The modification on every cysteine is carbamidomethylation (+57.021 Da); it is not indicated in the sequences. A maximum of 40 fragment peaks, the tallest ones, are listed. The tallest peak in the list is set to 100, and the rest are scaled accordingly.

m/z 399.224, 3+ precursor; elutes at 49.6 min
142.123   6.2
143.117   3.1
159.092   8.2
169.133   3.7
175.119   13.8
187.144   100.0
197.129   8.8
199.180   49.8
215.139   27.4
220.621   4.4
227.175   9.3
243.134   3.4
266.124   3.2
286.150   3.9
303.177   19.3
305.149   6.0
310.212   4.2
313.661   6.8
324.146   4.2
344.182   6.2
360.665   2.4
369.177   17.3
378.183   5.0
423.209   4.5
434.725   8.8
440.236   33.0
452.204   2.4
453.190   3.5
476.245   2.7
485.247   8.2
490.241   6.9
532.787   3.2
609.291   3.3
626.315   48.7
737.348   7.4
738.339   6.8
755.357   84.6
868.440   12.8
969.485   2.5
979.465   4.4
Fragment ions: 159.092 [W immonium], 175.119 [y1], 187.144 [internal-LT-CO], 197.129 [internal-LT-H2O], 199.180 [a2], 215.139 [internal-LT], 220.621 [y3^2], 227.175 [b2], 243.134 [internal-IE], 266.124 [internal-HQ], 286.150 [y2-NH3], 303.177 [y2], 305.149 [y4-NH3^2], 310.212 [b3-H2O], 313.661 [y4^2], 324.146 [internal-WH], 344.182 [internal-TIE], 369.177 [y5-H2O^2], 378.183 [y5^2], 423.209 [y3-NH3], 434.725 [y6^2], 440.236 [y3], 452.204 [internal-WHQ], 453.190 [internal-EWH], 476.245 [y7-H2O^2], 485.247 [y7^2], 532.787 [y8-H2O^2], 609.291 [y4-NH3], 626.315 [y4], 737.348 [y5-H2O], 738.339 [y5-H2O M+1], 755.357 [y5], 868.440 [y6], 969.485 [y7]
Candidate: LLTIEWHQR (confidence 99%)
Modified residues: none
Monoisotopic mass: 1194.6509 Da
Bonds covered: 7 of 8
Taxon: Mycobacterium tuberculosis
Stretches of unproven order: none

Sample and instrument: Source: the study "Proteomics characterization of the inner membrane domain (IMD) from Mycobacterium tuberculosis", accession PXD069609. Sample organism: Mycobacterium tuberculosis TBR27. Sample details: material: inner membrane domain fraction; medium: Middlebrook 7H9 with OADC. Enzyme used for proteolysis: trypsin. Instrument = Q Exactive.